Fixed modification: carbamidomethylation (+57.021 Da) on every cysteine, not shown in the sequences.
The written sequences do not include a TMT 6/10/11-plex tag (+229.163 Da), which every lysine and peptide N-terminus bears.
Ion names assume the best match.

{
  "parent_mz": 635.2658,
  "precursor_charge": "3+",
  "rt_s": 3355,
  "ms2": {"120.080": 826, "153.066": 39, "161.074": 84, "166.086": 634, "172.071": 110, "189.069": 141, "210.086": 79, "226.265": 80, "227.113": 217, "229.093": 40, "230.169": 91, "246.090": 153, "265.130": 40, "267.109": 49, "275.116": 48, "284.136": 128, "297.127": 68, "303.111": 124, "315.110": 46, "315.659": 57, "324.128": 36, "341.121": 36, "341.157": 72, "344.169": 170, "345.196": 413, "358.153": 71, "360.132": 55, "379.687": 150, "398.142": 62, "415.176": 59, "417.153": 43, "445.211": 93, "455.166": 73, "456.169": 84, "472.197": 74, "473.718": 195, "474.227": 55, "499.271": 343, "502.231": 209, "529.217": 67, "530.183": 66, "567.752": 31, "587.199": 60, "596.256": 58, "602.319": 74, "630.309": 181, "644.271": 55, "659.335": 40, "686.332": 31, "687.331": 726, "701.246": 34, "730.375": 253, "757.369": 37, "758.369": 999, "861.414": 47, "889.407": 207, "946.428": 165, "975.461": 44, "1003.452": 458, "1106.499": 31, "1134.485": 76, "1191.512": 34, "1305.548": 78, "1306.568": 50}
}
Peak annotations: 166.086 is y1 +F; 297.127 is y2 +M; 345.196 is b1 +D; 499.271 is b3 +PG; 630.309 is b4 +M; 687.331 is b5 +G; 758.369 is b6 +A; 889.407 is b7 +M; 946.428 is b8 +G; 1003.452 is b9 +G; 1134.485 is b10 +M; 1191.512 is b11 +G; 1305.548 is b13 +GG; 602.319 is a4; 659.335 is a5; 730.375 is a6; 861.414 is a7; 975.461 is a9; 1106.499 is a10; 161.074 is GM-CO internal; 172.071 is GGG internal; 189.069 is GM internal; 246.090 is GMG internal; 303.111 is GGMG internal; 120.080 is F immonium; 230.169 is whole tag
Peptide candidates:
* DPGMGAMGGMGGGMGGGMF (99%)
Chemical formula: C74[13C]4H123N20[15N]O24S5
Calculated monoisotopic mass: 1902.7758 Da
Explained intensity: 69%
Cleavages seen: 13 of 18
Protein match: 60 kDa heat shock protein, mitochondrial (HSPD1, P10809)
Protein positions: 555-573
Taxon: Homo sapiens

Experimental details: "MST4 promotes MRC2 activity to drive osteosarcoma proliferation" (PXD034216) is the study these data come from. Biological source: Homo sapiens. The sample: strain: SaOS-2; material: osteosarcoma cells; tmt mix: MST4 overexpression and empty vector control, three replicates each. Proteolysis: trypsin. Fragmentation by HCD; spectra measured on Orbitrap Fusion.